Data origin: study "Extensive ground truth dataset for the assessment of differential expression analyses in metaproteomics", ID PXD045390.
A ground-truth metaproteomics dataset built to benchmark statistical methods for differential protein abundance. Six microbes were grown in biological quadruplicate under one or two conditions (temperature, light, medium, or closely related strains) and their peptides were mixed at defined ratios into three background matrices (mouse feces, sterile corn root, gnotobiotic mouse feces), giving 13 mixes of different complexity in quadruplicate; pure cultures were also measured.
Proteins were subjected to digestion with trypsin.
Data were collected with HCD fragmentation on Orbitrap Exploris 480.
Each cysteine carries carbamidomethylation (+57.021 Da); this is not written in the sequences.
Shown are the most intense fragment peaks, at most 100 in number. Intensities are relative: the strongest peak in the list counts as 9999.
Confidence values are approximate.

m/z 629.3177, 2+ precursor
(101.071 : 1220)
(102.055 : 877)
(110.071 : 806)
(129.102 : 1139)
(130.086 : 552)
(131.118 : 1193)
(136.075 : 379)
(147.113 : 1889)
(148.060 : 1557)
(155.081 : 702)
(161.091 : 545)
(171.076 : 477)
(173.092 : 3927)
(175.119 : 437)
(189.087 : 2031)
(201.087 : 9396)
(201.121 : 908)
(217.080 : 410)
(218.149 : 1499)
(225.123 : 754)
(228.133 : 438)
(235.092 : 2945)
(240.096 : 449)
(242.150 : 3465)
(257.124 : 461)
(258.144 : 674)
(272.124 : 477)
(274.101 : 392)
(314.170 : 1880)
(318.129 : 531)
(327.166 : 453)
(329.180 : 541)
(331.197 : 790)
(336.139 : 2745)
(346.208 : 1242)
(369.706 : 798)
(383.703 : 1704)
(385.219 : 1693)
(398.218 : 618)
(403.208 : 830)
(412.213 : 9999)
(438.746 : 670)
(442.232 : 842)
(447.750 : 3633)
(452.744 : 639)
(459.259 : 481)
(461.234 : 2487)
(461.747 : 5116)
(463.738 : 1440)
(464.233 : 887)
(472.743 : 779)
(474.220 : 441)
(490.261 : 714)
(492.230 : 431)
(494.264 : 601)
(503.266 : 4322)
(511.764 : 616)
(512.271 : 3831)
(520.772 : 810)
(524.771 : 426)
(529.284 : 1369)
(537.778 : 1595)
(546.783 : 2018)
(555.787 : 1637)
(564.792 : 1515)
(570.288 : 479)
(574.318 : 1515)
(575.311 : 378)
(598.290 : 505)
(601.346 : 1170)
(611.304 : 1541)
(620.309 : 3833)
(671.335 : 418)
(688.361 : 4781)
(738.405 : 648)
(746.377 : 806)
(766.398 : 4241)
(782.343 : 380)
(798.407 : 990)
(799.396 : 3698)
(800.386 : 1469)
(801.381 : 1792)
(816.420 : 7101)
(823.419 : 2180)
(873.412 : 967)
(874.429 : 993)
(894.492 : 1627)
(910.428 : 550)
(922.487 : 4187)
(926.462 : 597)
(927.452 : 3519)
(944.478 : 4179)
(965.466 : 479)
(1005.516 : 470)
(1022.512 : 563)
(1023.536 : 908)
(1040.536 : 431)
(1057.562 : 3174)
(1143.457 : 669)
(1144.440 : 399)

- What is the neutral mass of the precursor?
  1256.621 Da. Working: subtract the proton mass 1.00728 from the m/z, then multiply by 2.

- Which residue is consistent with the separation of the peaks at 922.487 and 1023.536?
  The spacing of 101.049 matches threonine (T), whose residue mass is 101.048.

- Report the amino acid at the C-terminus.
  The residue is glutamate (E).

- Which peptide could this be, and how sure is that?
  EVRPFHGVTSE (confidence 99%)

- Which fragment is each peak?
  412.213,b7^2+
461.747,b8^2+
503.266,b9-H2O^2+
766.398,b6
922.487,b8
620.309,precursor-H2O^2+
512.271,b9^2+
235.092,y2
336.139,y3
823.419,b7
546.783,b10-H2O^2+
383.703,b6^2+
385.219,b3
555.787,b10^2+
894.492,a8
148.060,y1
564.792,y10^2+
873.412,y8
201.121,a2
1023.536,b9
102.055,a1
403.208,b7-H2O^2+
110.071,immonium H
258.144,internal GVT
738.405,a6
452.744,b8-H2O^2+
318.129,y3-H2O
1005.516,b9-H2O
474.220,y5-H2O
492.230,y5
217.080,y2-H2O

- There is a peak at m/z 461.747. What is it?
  The signal at m/z 461.747 corresponds to b8^2+, namely the first 8 residues (EVRPFHGV), charge 2+.

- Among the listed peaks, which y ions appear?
  y1, y2, y3, y5, y8 and y10.